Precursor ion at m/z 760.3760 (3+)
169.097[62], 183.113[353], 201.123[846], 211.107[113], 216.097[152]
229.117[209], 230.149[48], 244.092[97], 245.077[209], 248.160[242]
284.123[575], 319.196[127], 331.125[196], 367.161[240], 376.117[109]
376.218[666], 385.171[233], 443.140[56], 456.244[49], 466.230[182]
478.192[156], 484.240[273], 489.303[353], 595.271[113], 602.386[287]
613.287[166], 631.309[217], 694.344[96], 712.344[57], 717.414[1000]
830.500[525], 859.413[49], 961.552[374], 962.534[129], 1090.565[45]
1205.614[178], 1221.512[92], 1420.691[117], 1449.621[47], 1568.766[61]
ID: EVPADTVFSQDEMIDIIGATK
Probability correct: 0.99
Close rivals: -
Mods: none; Calculated mass: 2278.1039 Da; Mass error: +1.0 ppm; Backbone bonds with an ion: 14 of 20; Precursor neutral mass: 2278.106 Da; Residues whose order the peaks leave open: E1-V2, P3-T6, S9-Q10, T20-K21
Annotated peaks: 248.16: y2 | 319.20: y3 | 376.22: y4 | 489.30: y5 | 602.39: y6 | 717.41: y7 | 830.50: y8 | 961.55: y9 | 1090.57: y10 | 1205.61: y11 | 1420.69: y13 | 229.12: b2 | 613.29: b6 | 712.34: b7 | 859.41: b8 | 1449.62: b13 | 230.15: y2-H2O | 211.11: b2-H2O | 595.27: b6-H2O | 694.34: b7-H2O | 201.12: a2 | 169.10: internal-PA | 216.10: internal-SQ | 244.09: internal-QD | 245.08: internal-DE | 284.12: internal-PAD | 331.13: internal-SQD | 376.12: internal-DEM | 385.17: internal-PADT | 478.19: internal-FSQD | 484.24: internal-PADTV | 631.31: internal-PADTVF

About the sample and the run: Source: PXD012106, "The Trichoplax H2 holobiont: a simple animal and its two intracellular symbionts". The sample was obtained from Trichoplax sp. H2. Sample conditions: material: whole animals. Digestion: trypsin. Fragment spectra were generated by HCD and measured on Q Exactive.